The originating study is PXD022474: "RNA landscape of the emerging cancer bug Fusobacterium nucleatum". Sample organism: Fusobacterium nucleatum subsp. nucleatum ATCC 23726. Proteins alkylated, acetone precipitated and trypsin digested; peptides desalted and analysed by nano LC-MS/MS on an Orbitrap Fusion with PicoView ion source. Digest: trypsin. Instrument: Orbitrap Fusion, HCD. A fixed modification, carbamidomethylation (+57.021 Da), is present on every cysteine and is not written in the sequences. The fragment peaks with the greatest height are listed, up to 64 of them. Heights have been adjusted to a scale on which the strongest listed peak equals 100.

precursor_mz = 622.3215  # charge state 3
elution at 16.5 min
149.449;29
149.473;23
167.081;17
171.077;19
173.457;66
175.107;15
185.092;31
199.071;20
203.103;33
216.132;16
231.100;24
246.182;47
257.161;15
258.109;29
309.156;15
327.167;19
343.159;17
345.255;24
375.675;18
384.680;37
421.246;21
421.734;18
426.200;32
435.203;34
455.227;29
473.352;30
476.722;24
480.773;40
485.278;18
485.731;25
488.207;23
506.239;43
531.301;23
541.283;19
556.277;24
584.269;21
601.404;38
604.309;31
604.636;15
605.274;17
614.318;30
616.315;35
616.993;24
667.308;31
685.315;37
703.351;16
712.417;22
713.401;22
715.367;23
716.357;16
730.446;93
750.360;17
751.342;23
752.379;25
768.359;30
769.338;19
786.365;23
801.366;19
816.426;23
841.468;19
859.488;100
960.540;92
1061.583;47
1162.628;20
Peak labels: y7 859.488; y6 730.446; y8 960.540; y2 246.182; y9 1061.583; y8^2+ 480.773; y5 601.404; b6-18 685.315; prec-18^3+ 616.315; TT internal 203.103; TT-18 internal 185.092; y4 473.352; QE internal 258.109; b4-18 455.227; y13-17^2+ 752.379; ET internal 231.100; y3 345.255; y14-17^2+ 816.426; y9^2+ 531.301; b7-18 786.365; b5-18 584.269; y7-18^2+ 421.246; b2-18 199.071; y10 1162.628; y7-18 841.468; b3-18 327.167; y7-17^2+ 421.734; b6-18^2+ 343.159; KQ internal 257.161; TT-28 internal 175.107
Interpretation: ESKQETTTTEEQKVVK
Certainty: 99%
Mods: none | Intensity explained: 55% | Protein: Efflux transporter, RND family, MFP subunit (HMPREF0397_1743, D5REV8) | Residues: 29-44 | Organism: Fusobacterium nucleatum | Neutral mass: 1863.943 Da | Residues the ladder does not order: E1-T6, V15-K16